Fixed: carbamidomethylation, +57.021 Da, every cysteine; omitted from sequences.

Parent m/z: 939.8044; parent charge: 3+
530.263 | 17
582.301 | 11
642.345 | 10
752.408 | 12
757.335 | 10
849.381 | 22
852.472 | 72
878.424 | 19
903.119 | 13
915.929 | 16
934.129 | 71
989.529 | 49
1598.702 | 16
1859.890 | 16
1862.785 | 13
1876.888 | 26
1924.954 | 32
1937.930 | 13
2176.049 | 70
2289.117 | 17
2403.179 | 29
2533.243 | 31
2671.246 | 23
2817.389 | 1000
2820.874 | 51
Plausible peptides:
* LATENIGGHEYETGGSVIHPLNLHMK	0.90
Mods: none; Formula: C123H193N35O39S; Theoretical neutral mass: 2816.3916 Da; Intensity explained: 87%; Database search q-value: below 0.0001; Precursor neutral mass: 2816.391 Da; Order not fixed by the main ion series: L1-A2, T3-N5, G7-H9, E10-E12, T13-I18, P20-L21, N22-L23, H24-M25
Fragment assignments: 852.472 y7, 989.529 y8, 752.408 y14^2+, 1924.954 y17, 2289.117 y21, 878.424 y24^3+, 642.345 b6, 2176.049 b21, 2403.179 b23, 2671.246 b25, 1598.702 b16-H2O, 849.381 b17-H2O^2+, 934.129 prec-NH3^3+, 2817.389 prec

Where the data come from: The protein sample was treated with trypsin for digestion. MS/MS acquired on timsTOF Pro.